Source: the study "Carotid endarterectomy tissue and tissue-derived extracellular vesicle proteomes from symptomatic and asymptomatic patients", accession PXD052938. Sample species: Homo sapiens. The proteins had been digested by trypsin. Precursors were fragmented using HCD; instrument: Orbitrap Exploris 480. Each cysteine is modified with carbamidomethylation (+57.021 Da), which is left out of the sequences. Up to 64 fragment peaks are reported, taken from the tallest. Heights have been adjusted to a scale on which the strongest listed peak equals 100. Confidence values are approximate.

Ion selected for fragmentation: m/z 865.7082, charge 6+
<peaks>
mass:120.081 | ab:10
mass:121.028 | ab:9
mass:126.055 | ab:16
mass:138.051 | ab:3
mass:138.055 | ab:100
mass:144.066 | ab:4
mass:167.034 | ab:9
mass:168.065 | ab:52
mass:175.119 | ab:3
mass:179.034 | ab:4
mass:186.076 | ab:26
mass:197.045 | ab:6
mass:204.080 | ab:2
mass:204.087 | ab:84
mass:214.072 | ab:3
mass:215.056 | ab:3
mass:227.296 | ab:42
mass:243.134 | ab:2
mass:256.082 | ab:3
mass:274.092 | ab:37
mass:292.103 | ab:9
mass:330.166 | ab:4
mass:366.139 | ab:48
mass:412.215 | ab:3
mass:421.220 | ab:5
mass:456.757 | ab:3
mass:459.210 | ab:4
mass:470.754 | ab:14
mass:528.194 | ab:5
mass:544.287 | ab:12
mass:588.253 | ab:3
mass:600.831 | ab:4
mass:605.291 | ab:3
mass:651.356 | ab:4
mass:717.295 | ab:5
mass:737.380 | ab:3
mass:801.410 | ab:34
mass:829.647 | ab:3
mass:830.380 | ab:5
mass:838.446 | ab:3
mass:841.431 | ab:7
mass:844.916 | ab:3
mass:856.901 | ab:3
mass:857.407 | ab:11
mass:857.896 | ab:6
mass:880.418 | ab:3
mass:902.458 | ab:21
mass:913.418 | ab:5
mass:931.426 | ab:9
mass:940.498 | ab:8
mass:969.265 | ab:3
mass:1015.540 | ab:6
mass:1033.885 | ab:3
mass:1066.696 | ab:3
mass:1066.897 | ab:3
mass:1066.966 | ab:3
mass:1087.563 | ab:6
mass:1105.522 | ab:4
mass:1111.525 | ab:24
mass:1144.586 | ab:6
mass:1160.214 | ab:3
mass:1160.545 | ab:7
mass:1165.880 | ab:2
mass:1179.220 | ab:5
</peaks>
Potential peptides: {"RHAELSFVFLTDGVTGN[Glycan:HexNAc4Hex5Fuc1NeuAc1]DSLHESAHSM[Oxidation]R": "90%"}
Modifications: an N-glycan of composition HexNAc4Hex5Fuc1NeuAc1 on N17 and oxidation on M27; Calculated mass: 5188.2083 Da; Explained intensity: 66%; Bonds covered: 7 of 27; Protein: Collagen alpha-2(VI) chain (COL6A2, P12110); Residues: 938-965; Observed mass: 5188.206 Da
Peak labels: 175.119 -> y1, 841.431 -> b7, 421.220 -> b7^2, 940.498 -> b8, 470.754 -> b8^2, 1087.563 -> b9, 544.287 -> b9^2, 600.831 -> b10^2, 651.356 -> b11^2, 737.380 -> b13^2, 412.215 -> b7-H2O^2, 138.055 -> ox HexNAc fragment, 144.066 -> ox HexNAc fragment, 168.065 -> ox HexNAc-2H2O, 186.076 -> ox HexNAc-H2O, 204.087 -> ox HexNAc, 274.092 -> ox NeuAc-H2O, 292.103 -> ox NeuAc, 366.139 -> ox HexHexNAc, 528.194 -> ox Hex2HexNAc, 1111.525 -> Y1^3, 1160.214 -> Y1+Fuc^3, 1179.220 -> Y2^3, 243.134 -> int EL, 330.166 -> int ELS, 120.081 -> immonium F, 1160.545 -> Y1+Fuc^3 13C